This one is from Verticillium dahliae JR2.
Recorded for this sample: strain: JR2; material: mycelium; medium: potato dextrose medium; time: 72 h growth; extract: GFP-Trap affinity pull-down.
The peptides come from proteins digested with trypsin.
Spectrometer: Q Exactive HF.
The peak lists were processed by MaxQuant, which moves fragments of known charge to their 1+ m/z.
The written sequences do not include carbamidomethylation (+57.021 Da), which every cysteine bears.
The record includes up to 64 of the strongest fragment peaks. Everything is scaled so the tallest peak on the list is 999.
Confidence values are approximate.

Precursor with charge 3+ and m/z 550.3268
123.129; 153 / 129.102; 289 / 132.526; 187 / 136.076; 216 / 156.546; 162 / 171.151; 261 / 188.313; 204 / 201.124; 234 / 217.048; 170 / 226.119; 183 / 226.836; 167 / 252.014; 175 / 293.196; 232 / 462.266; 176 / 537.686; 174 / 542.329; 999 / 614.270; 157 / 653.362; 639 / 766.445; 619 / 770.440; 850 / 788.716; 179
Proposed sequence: NKLPAELIVEPQVAK (0.90)
Modified residues: none
Molecular formula: C75H129N19O22
Error: +1.6 ppm
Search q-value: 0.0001
Taxon: Verticillium dahliae
Measured neutral mass: 1647.959 Da
Stretches of unproven order: N1-E6, V9-E10, P11-K15
Peak assignments: y1-H2O+ = 129.10, y2-NH3+ = 201.12, b2-NH3+ = 226.12, y5+ = 542.33, b6+ = 653.36, b7+ = 766.45, y7+ = 770.44